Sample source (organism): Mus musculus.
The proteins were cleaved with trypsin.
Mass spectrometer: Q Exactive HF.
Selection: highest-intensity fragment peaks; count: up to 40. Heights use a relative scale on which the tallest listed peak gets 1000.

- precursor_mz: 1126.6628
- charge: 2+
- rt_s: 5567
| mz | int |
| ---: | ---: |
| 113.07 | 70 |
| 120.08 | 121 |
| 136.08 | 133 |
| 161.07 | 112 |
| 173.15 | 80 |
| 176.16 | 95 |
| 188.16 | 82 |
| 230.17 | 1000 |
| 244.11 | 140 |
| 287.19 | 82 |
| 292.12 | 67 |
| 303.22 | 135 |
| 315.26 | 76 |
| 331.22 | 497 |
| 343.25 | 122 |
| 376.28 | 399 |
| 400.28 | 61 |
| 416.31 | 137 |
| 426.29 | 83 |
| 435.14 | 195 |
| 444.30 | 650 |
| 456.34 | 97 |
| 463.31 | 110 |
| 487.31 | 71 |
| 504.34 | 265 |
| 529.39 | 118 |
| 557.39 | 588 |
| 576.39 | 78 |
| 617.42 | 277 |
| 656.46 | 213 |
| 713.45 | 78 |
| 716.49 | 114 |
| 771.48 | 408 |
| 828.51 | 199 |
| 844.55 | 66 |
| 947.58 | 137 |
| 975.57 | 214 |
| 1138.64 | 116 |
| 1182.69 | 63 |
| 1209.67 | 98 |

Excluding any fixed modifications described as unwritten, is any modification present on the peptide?
Yes: a TMT 6/10/11-plex tag on the N-terminus and a TMT 6/10/11-plex tag on K16.

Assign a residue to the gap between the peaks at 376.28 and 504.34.
The two peaks differ by 128.06; this matches glutamine (Q), residue mass 128.06.

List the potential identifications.
[TMT6plex]-TLLVDGFYAAQQVLQK[TMT6plex]
Confidence: almost certain, 99%

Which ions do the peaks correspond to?
F immonium (120.08); Y immonium (136.08); whole tag (230.17); a1 (303.22); b1 (331.22); y1 (376.28); a2 (416.31); b2-H2O (426.29); b2 (444.30); y2-NH3 (487.31); y2 (504.34); a3 (529.39); b3 (557.39); y3 (617.42); b4 (656.46); y4 (716.49); b5 (771.48); b6 (828.51); y5 (844.55); a7 (947.58); b7 (975.57); b8 (1138.64); b9 (1209.67)

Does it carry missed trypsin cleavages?
None.

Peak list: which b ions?
b1, b2, b3, b4, b5, b6, b7, b8 and b9.

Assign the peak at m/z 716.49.
You are looking at y4 at m/z 716.49, which corresponds to the last 4 residues (VLQK), charge 1+.

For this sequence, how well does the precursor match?
The calculated m/z equals 1126.6564; accordingly, the error equals +5.7 ppm.